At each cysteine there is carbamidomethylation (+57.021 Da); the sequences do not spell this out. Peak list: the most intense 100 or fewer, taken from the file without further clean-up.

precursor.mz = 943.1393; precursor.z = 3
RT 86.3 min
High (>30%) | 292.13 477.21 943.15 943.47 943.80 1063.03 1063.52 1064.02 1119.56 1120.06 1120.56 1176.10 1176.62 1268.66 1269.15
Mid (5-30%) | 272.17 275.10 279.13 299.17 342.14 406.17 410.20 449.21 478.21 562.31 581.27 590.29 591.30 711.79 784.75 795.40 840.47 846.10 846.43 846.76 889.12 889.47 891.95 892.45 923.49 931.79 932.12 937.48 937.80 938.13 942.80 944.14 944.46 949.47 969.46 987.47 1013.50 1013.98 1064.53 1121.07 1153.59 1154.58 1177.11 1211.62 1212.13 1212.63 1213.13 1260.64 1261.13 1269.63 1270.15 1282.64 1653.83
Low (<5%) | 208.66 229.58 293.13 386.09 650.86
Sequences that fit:
1. YQNAIIVEDKEELETEKTIYNER	near certain, 99%
Chemical formula: C123H195N31O45; Monoisotopic mass: 2826.3923 Da; Error: +1.3 ppm; Matched intensity: 57%; Backbone bonds with an ion: 11 of 22; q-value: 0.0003; Protein's organism: Saccharomyces cerevisiae; Residues whose order the peaks leave open: Y1-Q2, E8-L13, T15-E16, T18-I19, Y20-R23
Assignments:
b(2)-NH3	275.10
b(2)	292.13
b(2)+i	293.13
internal-NAI	299.17
b(3)	406.17
a(4)	449.21
b(4)	477.21
b(4)+i	478.21
y(4)	581.27
b(5)	590.29
b(5)+i	591.30
y(6)	795.40
y(21)^3	846.10
y(21)^3+i	846.43
y(21)^3+2i	846.76
y(7)	923.49
parent-NH3^3	937.48
parent-NH3^3+i	937.80
parent-NH3^3+2i	938.13
y(16)^2	1013.50
y(17)^2	1063.03
y(17)^2+i	1063.52
y(17)^2+2i	1064.02
y(18)^2	1119.56
y(18)^2+i	1120.06
y(18)^2+2i	1120.56
y(18)^2+3i	1121.07
y(9)	1153.59
y(9)+i	1154.58
y(19)^2	1176.10
y(20)^2	1211.62
y(20)^2+i	1212.13
y(20)^2+2i	1212.63
y(20)^2+3i	1213.13
y(21)^2	1268.66
y(21)^2+i	1269.15
y(10)	1282.64

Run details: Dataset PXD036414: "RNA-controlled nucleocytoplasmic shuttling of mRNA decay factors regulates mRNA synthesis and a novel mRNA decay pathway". Taxon: Saccharomyces cerevisiae. The sample: treatment: anti-FLAG pull-down (bait Xrn1-FLAG); extract: SDS-PAGE in-gel tryptic digest. Proteolysis: trypsin. MS instrument: Q Exactive | fragmentation: HCD.